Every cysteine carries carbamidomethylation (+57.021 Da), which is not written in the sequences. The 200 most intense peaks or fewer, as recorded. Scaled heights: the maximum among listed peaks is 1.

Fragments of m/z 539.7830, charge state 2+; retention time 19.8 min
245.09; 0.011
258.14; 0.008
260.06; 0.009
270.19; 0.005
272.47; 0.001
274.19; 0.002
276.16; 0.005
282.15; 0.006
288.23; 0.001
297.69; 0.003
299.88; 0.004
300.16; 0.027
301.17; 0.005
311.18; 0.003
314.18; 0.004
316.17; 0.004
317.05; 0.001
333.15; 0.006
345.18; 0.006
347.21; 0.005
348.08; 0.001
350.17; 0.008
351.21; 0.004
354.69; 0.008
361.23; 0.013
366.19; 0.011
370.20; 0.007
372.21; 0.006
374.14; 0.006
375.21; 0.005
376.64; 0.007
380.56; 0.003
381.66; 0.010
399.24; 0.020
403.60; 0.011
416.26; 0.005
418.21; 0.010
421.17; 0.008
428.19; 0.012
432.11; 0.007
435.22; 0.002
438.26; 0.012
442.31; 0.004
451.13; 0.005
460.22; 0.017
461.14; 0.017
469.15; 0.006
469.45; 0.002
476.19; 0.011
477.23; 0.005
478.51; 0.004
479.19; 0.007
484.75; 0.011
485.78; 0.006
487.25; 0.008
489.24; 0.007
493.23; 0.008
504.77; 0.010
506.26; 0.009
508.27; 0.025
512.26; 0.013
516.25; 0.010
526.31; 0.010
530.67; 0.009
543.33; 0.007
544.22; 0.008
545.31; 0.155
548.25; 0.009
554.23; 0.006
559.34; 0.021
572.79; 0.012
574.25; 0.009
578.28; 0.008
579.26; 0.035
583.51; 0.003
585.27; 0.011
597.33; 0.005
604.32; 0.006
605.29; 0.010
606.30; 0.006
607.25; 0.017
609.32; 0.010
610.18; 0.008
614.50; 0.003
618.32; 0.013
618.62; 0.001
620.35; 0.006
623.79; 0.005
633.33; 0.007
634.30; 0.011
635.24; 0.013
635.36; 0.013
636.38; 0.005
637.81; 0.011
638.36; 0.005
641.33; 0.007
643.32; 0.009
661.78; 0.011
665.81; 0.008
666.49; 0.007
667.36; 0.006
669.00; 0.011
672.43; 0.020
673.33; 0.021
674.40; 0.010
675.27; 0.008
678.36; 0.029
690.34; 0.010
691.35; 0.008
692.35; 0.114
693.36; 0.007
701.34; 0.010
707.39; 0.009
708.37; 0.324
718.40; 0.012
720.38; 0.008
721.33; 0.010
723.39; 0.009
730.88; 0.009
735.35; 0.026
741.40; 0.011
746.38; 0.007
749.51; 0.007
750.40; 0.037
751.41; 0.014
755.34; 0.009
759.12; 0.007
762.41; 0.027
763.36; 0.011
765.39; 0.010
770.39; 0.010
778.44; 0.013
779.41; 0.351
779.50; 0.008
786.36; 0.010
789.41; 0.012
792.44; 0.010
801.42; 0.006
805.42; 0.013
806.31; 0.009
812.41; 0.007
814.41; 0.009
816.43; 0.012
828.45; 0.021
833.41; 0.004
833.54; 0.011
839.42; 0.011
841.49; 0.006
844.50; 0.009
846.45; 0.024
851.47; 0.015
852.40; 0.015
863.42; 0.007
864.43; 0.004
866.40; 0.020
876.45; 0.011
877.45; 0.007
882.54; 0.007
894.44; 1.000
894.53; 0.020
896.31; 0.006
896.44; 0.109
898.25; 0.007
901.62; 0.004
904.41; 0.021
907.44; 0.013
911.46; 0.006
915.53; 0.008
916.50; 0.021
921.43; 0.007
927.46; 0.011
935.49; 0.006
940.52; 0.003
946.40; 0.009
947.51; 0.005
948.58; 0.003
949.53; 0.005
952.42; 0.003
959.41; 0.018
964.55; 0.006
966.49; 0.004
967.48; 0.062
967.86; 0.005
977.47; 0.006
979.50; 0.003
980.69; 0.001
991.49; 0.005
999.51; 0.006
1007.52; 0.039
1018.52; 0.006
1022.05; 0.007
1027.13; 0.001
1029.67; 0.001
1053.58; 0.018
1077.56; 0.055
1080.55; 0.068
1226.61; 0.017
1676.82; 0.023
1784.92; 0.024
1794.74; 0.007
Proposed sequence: ALDAYEQLR
Match probability: 99%
Close rivals: none
Modifications: none | Intensity explained: 48% | Residues whose order the peaks leave open: Q7-R9
Peak assignments: 270.19 = y2-H2O | 282.15 = b3-H2O | 300.16 = b3 | 301.17 = b3+i | 354.69 = y5²⁺ | 399.24 = y3-NH3 | 416.26 = y3 | 421.17 = internal YEQ | 516.25 = b5-H2O | 545.31 = y4 | 708.37 = y5 | 779.41 = y6 | 894.44 = y7 | 1007.52 = y8

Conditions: Sample from Phytophthora nicotianae. Conditions of this sample: material: zoospore flagella membrane fraction; time: zoospore stage; medium: V8 liquid medium, then 2% water agar for 7 days, zoospores released in water; extract: membrane-enriched (Mem-PER), SDS-PAGE gel band in-gel tryptic digest. Cleavage enzyme: trypsin. Measurements were performed with timsTOF Pro as the instrument.